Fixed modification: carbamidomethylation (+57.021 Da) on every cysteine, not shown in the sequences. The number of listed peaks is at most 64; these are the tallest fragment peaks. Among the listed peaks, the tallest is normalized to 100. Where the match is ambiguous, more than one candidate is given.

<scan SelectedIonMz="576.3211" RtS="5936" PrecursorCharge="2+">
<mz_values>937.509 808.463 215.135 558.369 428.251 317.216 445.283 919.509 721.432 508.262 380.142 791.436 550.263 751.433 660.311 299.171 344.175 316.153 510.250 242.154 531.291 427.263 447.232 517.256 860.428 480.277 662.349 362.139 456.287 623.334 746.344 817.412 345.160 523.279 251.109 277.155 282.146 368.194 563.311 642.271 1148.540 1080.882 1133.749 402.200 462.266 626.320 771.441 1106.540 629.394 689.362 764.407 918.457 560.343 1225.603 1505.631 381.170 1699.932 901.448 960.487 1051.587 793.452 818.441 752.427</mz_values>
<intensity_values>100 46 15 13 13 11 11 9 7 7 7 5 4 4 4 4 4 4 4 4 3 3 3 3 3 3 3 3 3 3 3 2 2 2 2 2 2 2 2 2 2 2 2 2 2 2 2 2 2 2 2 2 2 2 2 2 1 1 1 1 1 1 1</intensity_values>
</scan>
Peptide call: TLESYIQGLK - 99%
Formula: C52H86N12O17
Mass error: +3.7 ppm
Cleavages seen: 6 of 9
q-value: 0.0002
Precursor neutral mass: 1150.628 Da
Peak labels: 317.216 y3, 445.283 y4, 558.369 y5, 721.432 y6, 808.463 y7, 937.509 y8, 428.251 y4-17, 791.436 y7-17, 919.509 y8-18, 689.362 b6-18, 817.412 b7-18, 242.154 IQ internal

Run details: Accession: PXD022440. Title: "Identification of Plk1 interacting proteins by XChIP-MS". The material is from Xenopus laevis. Experimental condition: material: chromatin immunoprecipitate from sperm nuclei replicated in egg extract; extract: formaldehyde cross-linked chromatin immunoprecipitation, in-gel tryptic digest. Digest: trypsin. Run on TripleTOF 4600.